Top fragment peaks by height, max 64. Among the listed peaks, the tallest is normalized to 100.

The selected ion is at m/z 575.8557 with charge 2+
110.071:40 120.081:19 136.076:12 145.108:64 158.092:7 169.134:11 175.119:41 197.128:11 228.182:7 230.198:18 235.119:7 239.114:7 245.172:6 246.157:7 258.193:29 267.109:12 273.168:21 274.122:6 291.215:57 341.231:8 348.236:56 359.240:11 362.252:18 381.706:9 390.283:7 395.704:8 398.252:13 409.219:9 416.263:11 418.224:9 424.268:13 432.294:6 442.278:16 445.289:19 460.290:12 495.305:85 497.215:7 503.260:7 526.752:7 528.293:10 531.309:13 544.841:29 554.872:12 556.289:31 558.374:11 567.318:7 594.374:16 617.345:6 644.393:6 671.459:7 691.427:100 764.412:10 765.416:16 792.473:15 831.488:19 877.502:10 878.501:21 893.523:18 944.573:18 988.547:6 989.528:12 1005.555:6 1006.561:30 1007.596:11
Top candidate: [iTRAQ4plex]-LTTPVFGK[iTRAQ4plex]
Estimated probability: 99%
Modified residues: an iTRAQ 4-plex tag on the N-terminus and an iTRAQ 4-plex tag on K8 | Error: -2.9 ppm | Backbone bonds with an ion: 7 of 7 | Source protein: Lanosterol 14-alpha demethylase (Cyp51a1, Q8K0C4) | Residues: 134-141 | Organism: Mus musculus | Precursor neutral mass: 1149.697 Da
Ion assignments: y5 = 691.427; y3 = 495.305; intact tag = 145.108; y1 = 291.215; y2 = 348.236; b1 = 258.193; Imm-F = 120.081; a1 = 230.198; y7 = 893.523; b3-H2O = 442.278; y4 = 594.374; y6 = 792.473; b3 = 460.290; int(PV-CO) = 169.134; int(PV) = 197.128; b2 = 359.240; b2-H2O = 341.231; a3 = 432.294

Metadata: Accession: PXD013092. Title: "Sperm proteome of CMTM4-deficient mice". Sample from Mus musculus. Experimental condition: material: sperm; itraq mix: Cmtm4 knockout and wild type. Digestion: trypsin. The mass spectrometer used for acquisition was Q Exactive.